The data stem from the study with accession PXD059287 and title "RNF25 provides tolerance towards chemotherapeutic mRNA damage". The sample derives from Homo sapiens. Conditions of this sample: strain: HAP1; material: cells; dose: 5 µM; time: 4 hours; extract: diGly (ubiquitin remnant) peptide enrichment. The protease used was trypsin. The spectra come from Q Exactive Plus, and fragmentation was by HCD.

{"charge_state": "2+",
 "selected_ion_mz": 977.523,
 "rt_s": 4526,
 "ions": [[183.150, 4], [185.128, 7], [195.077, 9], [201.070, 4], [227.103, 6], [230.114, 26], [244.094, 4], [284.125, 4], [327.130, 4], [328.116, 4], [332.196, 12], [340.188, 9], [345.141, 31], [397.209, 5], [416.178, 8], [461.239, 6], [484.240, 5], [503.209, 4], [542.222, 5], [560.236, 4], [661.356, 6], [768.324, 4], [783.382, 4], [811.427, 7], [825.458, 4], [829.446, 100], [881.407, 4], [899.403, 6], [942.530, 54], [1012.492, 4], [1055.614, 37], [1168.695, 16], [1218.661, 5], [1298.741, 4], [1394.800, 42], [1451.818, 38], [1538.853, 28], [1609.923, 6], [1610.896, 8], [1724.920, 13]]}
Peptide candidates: {"TQDASGPELILPASIEFR(+10)": 0.90}
Modifications: a heavy SILAC label on R18; Molecular formula: C80[13C]6H138N18[15N]4O29; Calculated mass: 1953.0083 Da; Cleavages seen: 13 of 17
Marked peaks: 185.128 [y1]; 227.103 [internal-PE]; 230.114 [b2]; 244.094 [internal-QD]; 284.125 [internal-GPE]; 327.130 [b3-H2O]; 328.116 [b3-NH3]; 332.196 [y2]; 340.188 [internal-PEL]; 345.141 [b3]; 397.209 [internal-GPEL]; 416.178 [b4]; 461.239 [y3]; 503.209 [b5]; 542.222 [b6-H2O]; 560.236 [b6]; 661.356 [y5]; 768.324 [b8-H2O]; 811.427 [y7-H2O]; 829.446 [y7]; 881.407 [b9-H2O]; 899.403 [b9]; 942.530 [y8]; 1012.492 [b10]; 1055.614 [y9]; 1168.695 [y10]; 1394.800 [y12]; 1451.818 [y13]; 1538.853 [y14]; 1724.920 [y16]